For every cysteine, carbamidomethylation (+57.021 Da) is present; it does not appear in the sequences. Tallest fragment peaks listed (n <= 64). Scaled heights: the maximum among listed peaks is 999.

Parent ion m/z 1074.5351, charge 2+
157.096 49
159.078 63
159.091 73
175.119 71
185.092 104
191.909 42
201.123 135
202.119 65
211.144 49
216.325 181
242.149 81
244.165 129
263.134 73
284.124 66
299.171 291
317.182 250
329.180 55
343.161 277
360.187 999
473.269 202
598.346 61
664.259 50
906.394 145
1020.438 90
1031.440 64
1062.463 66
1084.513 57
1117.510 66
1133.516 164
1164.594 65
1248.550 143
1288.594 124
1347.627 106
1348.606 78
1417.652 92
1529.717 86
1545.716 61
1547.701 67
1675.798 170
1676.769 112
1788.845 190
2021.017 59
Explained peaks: {"263.134": "y2 +SR[+0.9840]", "360.187": "y3 +P", "473.269": "y4 +L", "284.124": "b3 +DAP", "664.259": "b6 +DHQ", "906.394": "b8 +EL", "1020.438": "b9 +N", "1133.516": "b10 +L", "1248.550": "b11 +D", "1347.627": "b12 +V", "1675.798": "b15 +SLQ", "1788.845": "b16 +L", "343.161": "y3-NH3", "1529.717": "b14-H2O", "159.078": "a2", "157.096": "internal PS-CO", "185.092": "internal PS", "201.123": "internal SL", "211.144": "internal LP", "242.149": "internal LQ", "329.180": "internal SLQ"}
Call: DAPDHQELNLDVSLQLPSR[+0.9840] (confidence 90%)
Molecular formula: C91H146N26O34
Calculated mass: 2147.0495 Da
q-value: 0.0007
Source protein: Complement C3 (C3, P01024)
Location: 1285-1303
Organism: Homo sapiens
Measured neutral mass: 2147.056 Da
Residues the ladder does not order: D1-P3, D4-Q6, E7-L8, S13-Q15, S18-R19

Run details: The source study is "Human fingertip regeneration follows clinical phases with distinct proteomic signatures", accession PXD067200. Material from Homo sapiens was analysed. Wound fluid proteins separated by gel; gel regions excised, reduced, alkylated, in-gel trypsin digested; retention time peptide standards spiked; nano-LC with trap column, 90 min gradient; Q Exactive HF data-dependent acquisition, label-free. Protease used: trypsin. Spectrometer: Q Exactive HF.